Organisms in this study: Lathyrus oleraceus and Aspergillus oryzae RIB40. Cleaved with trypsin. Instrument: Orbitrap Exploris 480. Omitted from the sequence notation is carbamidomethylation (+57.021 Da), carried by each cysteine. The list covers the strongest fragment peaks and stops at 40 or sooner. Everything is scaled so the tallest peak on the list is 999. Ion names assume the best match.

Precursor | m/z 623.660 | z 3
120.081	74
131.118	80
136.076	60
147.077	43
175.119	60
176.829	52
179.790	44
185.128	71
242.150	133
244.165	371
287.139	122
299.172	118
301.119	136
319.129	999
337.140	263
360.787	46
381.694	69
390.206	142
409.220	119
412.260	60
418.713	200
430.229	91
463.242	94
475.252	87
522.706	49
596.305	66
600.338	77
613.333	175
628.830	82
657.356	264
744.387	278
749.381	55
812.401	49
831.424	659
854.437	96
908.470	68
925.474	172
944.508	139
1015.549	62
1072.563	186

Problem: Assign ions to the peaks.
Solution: 244.165 y2 +PK | 430.229 y4 +GE | 600.338 y6 +GL | 657.356 y7 +G | 744.387 y8 +S | 831.424 y9 +S | 944.508 y10 +L | 1015.549 y11 +A | 1072.563 y12 +G | 628.830 y14^2 +PS | 242.150 b2 +IQ | 299.172 b3 +G | 412.260 b4 +I | 613.333 b6 +SN | 854.437 b9 +PSG | 925.474 b10 +A | 596.305 b6-17 | 185.128 internal AL

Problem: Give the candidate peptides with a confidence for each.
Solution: IQGISNPSGALSSGGLGEPK
P(correct): 99%